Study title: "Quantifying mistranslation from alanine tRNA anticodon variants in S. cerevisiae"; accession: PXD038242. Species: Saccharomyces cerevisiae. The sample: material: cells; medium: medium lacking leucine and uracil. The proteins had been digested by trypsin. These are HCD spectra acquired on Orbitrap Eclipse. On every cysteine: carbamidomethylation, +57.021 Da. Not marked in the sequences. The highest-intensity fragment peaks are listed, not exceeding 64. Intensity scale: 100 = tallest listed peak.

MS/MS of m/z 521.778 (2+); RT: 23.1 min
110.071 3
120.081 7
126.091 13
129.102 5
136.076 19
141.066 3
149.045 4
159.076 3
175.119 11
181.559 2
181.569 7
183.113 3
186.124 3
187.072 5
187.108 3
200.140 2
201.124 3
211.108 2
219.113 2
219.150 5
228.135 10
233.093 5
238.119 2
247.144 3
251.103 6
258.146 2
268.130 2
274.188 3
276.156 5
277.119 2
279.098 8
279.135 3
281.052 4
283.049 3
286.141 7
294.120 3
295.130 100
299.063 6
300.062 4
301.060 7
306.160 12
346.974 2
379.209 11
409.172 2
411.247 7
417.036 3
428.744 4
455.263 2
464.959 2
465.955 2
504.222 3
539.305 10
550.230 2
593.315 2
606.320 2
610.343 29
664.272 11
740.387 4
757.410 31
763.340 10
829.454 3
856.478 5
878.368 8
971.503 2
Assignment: ADVFAQHVR
Match confidence: 0.99
Molecular formula: C46H71N15O13 | Monoisotopic mass: 1041.5356 Da | Explained intensity: 32% | Cleavages seen: 8 of 8 | Precursor neutral mass: 1041.541 Da
Explained peaks: Imm-H 110.071; Imm-F 120.081; a2 159.076; y1 175.119; b2 187.072; a3 258.146; b3-H2O 268.130; y2 274.188; b3 286.141; y6^2 379.209; y3 411.247; y7^2 428.744; y4 539.305; y5-NH3 593.315; y5 610.343; y6-NH3 740.387; y6 757.410; y7 856.478; y8 971.503